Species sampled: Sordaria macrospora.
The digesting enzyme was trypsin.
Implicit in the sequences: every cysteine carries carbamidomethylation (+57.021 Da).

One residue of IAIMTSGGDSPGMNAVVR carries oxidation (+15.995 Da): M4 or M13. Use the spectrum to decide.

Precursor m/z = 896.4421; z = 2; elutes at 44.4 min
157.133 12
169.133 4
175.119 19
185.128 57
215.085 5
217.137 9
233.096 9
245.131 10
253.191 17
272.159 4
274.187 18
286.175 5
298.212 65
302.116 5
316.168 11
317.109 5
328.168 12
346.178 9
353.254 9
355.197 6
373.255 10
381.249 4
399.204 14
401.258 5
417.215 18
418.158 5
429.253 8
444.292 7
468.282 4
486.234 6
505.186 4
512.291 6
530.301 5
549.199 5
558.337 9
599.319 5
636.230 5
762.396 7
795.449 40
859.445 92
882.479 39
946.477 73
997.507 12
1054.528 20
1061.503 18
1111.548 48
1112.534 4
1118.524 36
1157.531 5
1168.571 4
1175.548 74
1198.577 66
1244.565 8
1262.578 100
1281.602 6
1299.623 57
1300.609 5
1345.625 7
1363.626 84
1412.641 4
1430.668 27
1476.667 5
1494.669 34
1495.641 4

With the modification on M13 there is a fit to y8 at 859.445, y13 at 1262.578 and y14 at 1363.626; with it on M4 there is not. The site turns out to be M13: IAIMTSGGDSPGM(ox)NAVVR.

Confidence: 0.99
Peak annotations:
| m/z | ion |
|---|---|
| 175.119 | y1 |
| 274.187 | y2 |
| 373.255 | y3 |
| 444.292 | y4 |
| 558.337 | y5 |
| 762.396 | y7 |
| 859.445 | y8 |
| 946.477 | y9 |
| 1061.503 | y10 |
| 1118.524 | y11 |
| 1175.548 | y12 |
| 1262.578 | y13 |
| 1363.626 | y14 |
| 1494.669 | y15 |
| 185.128 | b2 |
| 298.212 | b3 |
| 429.253 | b4 |
| 530.301 | b5 |
| 795.449 | y8-CH4SO |
| 882.479 | y9-CH4SO |
| 997.507 | y10-CH4SO |
| 1054.528 | y11-CH4SO |
| 1111.548 | y12-CH4SO |
| 1157.531 | y12-H2O |
| 1198.577 | y13-CH4SO |
| 1244.565 | y13-H2O |
| 1299.623 | y14-CH4SO |
| 1345.625 | y14-H2O |
| 1430.668 | y15-CH4SO |
| 1476.667 | y15-H2O |
| 512.291 | b5-H2O |
| 599.319 | b6-H2O |
| 157.133 | a2 |
| 401.258 | a4 |
| 215.085 | int. MT-H2O |
| 217.137 | int. IM-CO |
| 233.096 | int. MT |
| 245.131 | int. IM |
| 302.116 | int. PGM(ox) |
| 316.168 | int. AIM |
| 317.109 | int. SGGD |
| 328.168 | int. IMT-H2O |
| 346.178 | int. IMT |
| 417.215 | int. AIMT |